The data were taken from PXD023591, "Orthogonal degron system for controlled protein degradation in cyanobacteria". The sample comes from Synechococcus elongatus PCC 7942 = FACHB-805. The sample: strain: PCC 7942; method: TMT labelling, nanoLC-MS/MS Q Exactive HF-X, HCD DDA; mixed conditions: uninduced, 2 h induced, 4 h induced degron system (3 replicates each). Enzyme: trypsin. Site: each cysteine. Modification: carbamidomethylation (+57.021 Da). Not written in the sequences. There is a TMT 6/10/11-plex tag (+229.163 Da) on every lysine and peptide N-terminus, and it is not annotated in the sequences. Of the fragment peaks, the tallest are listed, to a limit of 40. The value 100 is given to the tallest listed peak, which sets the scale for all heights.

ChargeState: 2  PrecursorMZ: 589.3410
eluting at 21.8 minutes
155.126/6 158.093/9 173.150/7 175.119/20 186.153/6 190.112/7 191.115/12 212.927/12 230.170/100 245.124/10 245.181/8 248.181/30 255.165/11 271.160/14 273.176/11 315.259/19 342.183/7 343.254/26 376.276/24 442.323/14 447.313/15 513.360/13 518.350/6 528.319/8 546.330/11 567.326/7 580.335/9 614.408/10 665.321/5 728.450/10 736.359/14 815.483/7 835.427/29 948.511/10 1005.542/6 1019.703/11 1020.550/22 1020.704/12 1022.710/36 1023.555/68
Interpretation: IVATNSTSR
Probability: 99%
PTMs: only the fixed ones
Calculated mass: 1176.6665 Da
Precursor mass error: +0.8 ppm
Bond coverage: 7 of 8
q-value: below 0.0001
From protein: Small ribosomal subunit protein bS16 (rpsP, Q31MB7)
Measured neutral mass: 1176.667 Da
Fragment matches:
tag ion 230.170
y8 835.427
b1 343.254
y1 175.119
a1 315.259
b2 442.323
y7 736.359
b3 513.360
b5 728.450
b4 614.408
y2-NH3 245.124
prec-H2O²⁺ 580.335
y1-NH3 158.093
b6 815.483
y6 665.321